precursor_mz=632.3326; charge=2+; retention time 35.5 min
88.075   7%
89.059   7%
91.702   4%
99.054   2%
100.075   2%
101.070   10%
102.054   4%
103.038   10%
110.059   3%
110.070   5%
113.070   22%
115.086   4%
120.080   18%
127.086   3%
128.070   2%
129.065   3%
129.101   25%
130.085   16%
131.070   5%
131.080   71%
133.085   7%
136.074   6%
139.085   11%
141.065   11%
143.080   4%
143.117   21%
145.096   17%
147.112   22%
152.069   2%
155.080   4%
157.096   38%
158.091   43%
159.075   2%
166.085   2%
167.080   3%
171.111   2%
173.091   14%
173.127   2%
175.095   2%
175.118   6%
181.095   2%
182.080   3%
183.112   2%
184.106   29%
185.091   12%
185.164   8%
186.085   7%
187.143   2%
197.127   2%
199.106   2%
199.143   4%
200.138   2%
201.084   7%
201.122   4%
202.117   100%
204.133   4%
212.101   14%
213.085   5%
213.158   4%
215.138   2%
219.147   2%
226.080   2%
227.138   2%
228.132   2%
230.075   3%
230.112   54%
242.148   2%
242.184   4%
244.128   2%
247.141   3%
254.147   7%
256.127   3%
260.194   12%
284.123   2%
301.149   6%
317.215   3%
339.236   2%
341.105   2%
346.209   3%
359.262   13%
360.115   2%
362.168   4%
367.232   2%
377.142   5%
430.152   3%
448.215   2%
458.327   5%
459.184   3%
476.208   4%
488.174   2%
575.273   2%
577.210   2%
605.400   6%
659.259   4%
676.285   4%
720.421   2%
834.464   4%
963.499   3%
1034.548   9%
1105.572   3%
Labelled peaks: 147.112 = y1 +K; 260.194 = y2 +L; 359.262 = y3 +V; 458.327 = y4 +V; 605.400 = y5 +F; 720.421 = y6 +D; 834.464 = y7 +N; 963.499 = y8 +E; 1034.548 = y9 +A; 1105.572 = y10 +A; 159.075 = b1 +[Carbamidomethyl]-T; 230.112 = b2 +A; 301.149 = b3 +A; 659.259 = b6 +END; 129.101 = y1-H2O; 130.085 = y1-NH3; 242.184 = y2-H2O; 212.101 = b2-H2O; 131.080 = a1; 202.117 = a2; 115.086 = internal-AA-CO; 143.080 = internal-AA; 173.091 = internal-AE-CO; 185.164 = internal-VL-CO; 199.143 = internal-VV; 201.084 = internal-AE; 213.158 = internal-VL; 219.147 = internal-FV-CO; 230.075 = internal-ND; 247.141 = internal-FV; 346.209 = internal-FVV; 362.168 = internal-DFV; 377.142 = internal-NDF; 430.152 = internal-AEND; 476.208 = internal-NDFV; 102.054 = immonium E; 120.080 = immonium F
Peptide: [Carbamidomethyl]-TAAENDFVVLK
Conf.: 85%
Other candidates: none
Modified residues: carbamidomethylation on the N-terminus; Elemental formula: C56H90N14O19; Precursor error: -0.0 ppm; Bond coverage: 10 of 10

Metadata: Runs compare knockout and wild-type samples across two acquisition batches. The later batch pairs liver and lung samples from individual knockout and wild-type animals; the earlier batch splits samples into H and L groups. Experimental condition: genotype: wild type. Protease used: trypsin. Peptide fragmentation: HCD.